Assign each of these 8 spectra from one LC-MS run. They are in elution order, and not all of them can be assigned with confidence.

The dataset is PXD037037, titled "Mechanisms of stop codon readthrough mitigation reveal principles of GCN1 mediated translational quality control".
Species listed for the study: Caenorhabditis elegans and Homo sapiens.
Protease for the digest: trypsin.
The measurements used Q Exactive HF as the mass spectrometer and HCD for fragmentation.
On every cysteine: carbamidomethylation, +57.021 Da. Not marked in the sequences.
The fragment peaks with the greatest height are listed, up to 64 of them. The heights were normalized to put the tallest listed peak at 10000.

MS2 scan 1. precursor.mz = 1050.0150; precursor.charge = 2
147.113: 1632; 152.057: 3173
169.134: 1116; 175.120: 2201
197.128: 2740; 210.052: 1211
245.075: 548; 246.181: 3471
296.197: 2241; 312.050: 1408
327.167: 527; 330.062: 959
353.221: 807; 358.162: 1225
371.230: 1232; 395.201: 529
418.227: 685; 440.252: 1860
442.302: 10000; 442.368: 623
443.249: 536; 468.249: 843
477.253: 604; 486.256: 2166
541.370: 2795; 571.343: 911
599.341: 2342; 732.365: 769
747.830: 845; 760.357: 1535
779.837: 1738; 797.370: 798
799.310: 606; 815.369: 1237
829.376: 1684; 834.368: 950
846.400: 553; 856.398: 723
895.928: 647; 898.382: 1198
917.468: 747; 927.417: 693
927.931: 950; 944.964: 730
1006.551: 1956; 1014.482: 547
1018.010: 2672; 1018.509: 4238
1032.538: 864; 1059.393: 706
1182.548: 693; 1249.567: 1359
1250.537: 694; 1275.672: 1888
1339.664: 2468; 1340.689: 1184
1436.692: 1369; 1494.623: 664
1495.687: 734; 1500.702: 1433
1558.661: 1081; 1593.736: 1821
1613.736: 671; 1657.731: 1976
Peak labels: none
Peptide call: no confident match

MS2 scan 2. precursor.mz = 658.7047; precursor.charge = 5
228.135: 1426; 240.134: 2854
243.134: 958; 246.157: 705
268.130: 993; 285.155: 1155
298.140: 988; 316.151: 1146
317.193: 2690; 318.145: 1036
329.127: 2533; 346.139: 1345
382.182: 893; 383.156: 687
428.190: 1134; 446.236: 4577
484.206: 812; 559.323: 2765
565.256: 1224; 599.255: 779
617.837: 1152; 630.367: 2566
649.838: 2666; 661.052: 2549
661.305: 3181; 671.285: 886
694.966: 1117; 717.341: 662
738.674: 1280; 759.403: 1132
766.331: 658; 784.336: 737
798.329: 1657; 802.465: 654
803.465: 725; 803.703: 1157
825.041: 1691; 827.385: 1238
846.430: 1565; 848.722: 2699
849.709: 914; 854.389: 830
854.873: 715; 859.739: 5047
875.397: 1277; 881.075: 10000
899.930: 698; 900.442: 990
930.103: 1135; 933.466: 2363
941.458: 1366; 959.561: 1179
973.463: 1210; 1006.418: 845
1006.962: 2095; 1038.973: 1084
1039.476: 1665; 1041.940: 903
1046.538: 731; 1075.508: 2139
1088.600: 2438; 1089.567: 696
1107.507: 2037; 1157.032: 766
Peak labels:
mz,ion
243.134,int. LE
246.157,y2
268.130,b3-NH3
285.155,b3
298.140,int. VDT-H2O
316.151,int. VDT
317.193,y3
329.127,int. PAC
383.156,b4-NH3
446.236,y4
484.206,b5-NH3
559.323,y5
565.256,int. PACVH
630.367,y6
738.674,y19^3
759.403,y7
825.041,y21^3
846.430,y8
848.722,y22^3
881.075,y23^3
899.930,y16^2
930.103,y24^3
933.466,y9
941.458,y17-CH4SO^2
973.463,y17^2
1038.973,y18^2
1039.476,y18^2 iso1
1046.538,y10
1075.508,b10
1107.507,y19^2
1157.032,y20^2
Peptide call: ANVDTFPACVHMM(+15.99)SNEREHLSSEALEAAR with an M+1 precursor
Confidence in the match: 0.80
Also possible: ANVDTFPACVHM(+15.99)MSNEREHLSSEALEAAR with an M+1 precursor, probability 0.10
The site of the modification is ambiguous.
Organism: Caenorhabditis elegans

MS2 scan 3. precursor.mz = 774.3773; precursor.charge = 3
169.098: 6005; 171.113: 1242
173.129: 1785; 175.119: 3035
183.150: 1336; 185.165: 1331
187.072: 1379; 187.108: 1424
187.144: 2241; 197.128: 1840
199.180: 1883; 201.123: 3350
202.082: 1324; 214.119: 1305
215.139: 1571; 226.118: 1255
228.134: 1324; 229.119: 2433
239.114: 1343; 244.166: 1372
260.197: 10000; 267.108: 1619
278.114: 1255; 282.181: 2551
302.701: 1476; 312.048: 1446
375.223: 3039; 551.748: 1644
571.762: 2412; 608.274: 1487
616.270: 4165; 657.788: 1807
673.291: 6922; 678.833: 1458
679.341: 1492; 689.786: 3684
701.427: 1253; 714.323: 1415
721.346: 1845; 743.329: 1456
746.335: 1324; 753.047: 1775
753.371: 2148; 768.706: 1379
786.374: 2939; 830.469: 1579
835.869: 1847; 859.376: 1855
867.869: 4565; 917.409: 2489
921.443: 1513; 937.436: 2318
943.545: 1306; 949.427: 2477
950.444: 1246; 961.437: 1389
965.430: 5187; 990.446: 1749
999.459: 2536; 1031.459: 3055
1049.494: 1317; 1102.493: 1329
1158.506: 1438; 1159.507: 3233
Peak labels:
mz,ion
187.072,int. EG
201.123,int. DL-CO
214.119,int. GGV
229.119,int. DL
260.197,y2
375.223,y3
551.748,b9^2
616.270,b10^2
673.291,b6
689.786,b11^2
701.427,y7
746.335,b12^2
768.706,precursor-NH3^3
786.374,b7
830.469,y8
867.869,b15^2
917.409,b16^2
921.443,a8
943.545,y9
949.427,b8
965.430,b17-NH3^2
1031.459,b18^2
1102.493,b9
Peptide call: TREGNDLYH(+15.99)EM(+15.99)IEGGVIDLK
Confidence in the match: 0.55
Also possible: something else, probability 0.45

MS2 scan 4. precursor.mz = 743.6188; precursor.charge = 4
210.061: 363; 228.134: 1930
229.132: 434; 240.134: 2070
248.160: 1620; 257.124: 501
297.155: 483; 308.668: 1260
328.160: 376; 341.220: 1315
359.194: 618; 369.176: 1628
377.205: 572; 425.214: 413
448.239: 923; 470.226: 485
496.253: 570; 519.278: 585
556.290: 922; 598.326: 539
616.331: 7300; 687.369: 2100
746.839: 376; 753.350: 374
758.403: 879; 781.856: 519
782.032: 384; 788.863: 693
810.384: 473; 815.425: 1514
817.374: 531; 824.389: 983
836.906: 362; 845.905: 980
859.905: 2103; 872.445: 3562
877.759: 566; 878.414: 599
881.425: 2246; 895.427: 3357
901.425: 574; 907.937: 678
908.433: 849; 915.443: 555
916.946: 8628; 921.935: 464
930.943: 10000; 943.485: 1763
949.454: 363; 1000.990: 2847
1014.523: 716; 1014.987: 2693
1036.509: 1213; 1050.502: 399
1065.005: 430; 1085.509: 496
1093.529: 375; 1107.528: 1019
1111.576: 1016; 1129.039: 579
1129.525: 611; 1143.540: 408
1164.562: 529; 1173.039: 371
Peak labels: none
Peptide call: not identified

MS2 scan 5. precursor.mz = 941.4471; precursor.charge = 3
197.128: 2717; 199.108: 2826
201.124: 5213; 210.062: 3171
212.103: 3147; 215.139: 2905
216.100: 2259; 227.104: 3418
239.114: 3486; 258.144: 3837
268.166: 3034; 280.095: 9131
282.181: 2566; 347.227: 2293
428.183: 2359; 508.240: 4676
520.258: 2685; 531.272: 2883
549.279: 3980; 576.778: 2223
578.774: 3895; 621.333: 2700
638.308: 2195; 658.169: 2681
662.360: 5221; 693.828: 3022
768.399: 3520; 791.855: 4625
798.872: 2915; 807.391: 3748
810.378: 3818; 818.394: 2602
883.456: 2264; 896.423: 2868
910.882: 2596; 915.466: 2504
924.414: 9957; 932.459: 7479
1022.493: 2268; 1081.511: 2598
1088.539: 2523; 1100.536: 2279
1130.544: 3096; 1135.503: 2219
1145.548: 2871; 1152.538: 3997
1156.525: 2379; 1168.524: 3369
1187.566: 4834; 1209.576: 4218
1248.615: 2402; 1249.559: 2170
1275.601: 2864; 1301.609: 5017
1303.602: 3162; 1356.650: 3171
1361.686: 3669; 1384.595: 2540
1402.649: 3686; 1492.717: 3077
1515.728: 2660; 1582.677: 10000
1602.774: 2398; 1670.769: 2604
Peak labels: none
Peptide call: unidentified

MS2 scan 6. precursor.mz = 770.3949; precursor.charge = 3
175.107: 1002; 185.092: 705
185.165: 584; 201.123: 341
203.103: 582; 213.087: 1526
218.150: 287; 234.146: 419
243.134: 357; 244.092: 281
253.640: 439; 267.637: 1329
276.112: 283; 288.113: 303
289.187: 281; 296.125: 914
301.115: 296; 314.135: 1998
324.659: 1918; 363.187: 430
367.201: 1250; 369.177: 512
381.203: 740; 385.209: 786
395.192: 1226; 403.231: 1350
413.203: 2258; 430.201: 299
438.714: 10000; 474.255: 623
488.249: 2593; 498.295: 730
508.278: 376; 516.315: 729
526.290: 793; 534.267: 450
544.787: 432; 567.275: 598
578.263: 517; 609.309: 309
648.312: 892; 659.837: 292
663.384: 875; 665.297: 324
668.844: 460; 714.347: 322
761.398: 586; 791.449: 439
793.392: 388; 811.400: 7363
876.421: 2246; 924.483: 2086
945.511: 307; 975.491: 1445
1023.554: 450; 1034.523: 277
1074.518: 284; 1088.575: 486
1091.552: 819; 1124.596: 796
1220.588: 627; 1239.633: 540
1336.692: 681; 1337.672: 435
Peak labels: none
Peptide call: unassigned

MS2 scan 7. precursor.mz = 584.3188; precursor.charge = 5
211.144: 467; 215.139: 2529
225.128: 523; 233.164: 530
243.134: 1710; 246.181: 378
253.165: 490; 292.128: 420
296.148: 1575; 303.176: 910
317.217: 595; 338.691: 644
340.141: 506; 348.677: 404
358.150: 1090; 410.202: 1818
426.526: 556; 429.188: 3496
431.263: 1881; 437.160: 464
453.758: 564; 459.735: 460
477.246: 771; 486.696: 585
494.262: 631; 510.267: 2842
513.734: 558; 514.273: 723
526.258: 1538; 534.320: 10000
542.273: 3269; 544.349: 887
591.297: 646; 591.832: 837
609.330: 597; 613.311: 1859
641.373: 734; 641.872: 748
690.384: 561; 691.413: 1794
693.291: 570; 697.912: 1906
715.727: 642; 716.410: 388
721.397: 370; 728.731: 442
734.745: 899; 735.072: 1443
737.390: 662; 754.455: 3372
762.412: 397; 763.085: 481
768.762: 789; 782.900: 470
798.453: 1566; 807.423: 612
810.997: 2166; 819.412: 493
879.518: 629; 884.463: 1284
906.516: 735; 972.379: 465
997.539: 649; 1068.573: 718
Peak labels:
mz,ion
211.144,int. PI
292.128,int. GYA
303.176,y3
340.141,b3-H2O
348.677,b7-H2O^2
358.150,b3
429.188,b4
513.734,b11-H2O^2
534.320,y10^2
542.273,b5
591.832,y11^2
613.311,b6
641.373,y12^2
641.872,y12^2 iso1
697.912,y13^2
715.727,y20^3
734.745,y21^3
754.455,y14^2
798.453,y8
810.997,y15^2
879.518,y16^2
Peptide call: HGYALATGGTDNHLLLVDLRPIGVEGAR with an M+2 precursor
Confidence in the match: 0.98
Also possible: nothing close
Elemental formula: C128H207N39O39 | Matched intensity: 49% | Bond coverage: 15 of 27 | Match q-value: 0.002 | Organism: Caenorhabditis elegans

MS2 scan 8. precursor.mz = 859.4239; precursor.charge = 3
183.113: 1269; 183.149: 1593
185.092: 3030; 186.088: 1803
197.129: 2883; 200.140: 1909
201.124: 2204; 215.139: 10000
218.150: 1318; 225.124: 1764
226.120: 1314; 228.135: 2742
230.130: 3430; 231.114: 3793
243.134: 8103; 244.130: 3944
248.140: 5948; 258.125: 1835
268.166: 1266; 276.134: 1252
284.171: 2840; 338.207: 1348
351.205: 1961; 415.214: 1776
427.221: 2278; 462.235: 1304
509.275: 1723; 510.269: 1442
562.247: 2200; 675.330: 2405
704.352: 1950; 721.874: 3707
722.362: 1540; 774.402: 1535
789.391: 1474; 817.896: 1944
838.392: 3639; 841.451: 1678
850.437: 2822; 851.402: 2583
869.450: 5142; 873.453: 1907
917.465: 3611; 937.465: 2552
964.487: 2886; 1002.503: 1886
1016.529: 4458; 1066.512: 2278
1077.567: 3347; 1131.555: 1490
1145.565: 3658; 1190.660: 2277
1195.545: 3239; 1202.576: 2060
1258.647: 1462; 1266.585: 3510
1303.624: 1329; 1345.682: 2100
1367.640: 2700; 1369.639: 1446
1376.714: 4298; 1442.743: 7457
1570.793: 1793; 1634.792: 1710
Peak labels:
mz,ion
215.139,a2
225.124,b2-H2O
243.134,b2
268.166,int. GPL
284.171,y2
338.207,b3-H2O
415.214,y3
509.275,b5-H2O
562.247,y4
675.330,y5
774.402,y6-CH4SO
789.391,y13^2
817.896,y14^2
838.392,y6
937.465,y7
1002.503,y8-CH4SO
1066.512,y8
1131.555,y9-CH4SO
1195.545,y9
1266.585,y10
1367.640,y11
1570.793,y14-CH4SO
1634.792,y14
Peptide call: ELLNGQSAQGPLTAEEVYLM(+15.99)MHK with an M+1 precursor
Confidence in the match: 0.85
Also possible: ELLNGQSAQGPLTAEEVYLMM(+15.99)HK with an M+1 precursor, probability 0.10
The site of the modification is ambiguous.
Elemental formula: C111H179N29O37S2 | Matched intensity: 37% | Bond coverage: 13 of 22 | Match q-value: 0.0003 | Organism: Caenorhabditis elegans